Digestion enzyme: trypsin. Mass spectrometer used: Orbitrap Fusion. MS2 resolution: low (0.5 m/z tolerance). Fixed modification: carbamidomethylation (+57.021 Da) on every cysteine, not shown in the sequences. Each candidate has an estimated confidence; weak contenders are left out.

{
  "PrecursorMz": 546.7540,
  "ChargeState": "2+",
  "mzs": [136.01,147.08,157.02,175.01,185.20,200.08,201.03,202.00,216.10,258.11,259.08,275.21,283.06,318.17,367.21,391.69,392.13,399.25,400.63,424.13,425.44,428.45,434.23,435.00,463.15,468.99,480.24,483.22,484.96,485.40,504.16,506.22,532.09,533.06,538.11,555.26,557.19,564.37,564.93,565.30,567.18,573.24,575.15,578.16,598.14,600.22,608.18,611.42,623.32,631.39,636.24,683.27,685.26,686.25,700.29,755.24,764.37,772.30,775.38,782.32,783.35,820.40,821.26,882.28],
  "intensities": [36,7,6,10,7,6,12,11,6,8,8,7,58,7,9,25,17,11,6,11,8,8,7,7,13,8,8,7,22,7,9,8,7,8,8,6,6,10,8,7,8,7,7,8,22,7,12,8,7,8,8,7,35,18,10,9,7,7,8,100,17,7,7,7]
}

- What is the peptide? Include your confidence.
  YFPSSSGGYK (0.99)

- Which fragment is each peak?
  y1	147.08
a2	283.06
y3	367.21
y8 2+	391.69
y4	424.13
y6	598.14
y7	685.26
y7 iso1	686.25
y8-H2O	764.37
y8	782.32

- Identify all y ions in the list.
  y1, y3, y4, y6, y7 and y8.

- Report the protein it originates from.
  Uncharacterized protein (Tery_1810, Q114K7), residues 60 to 69.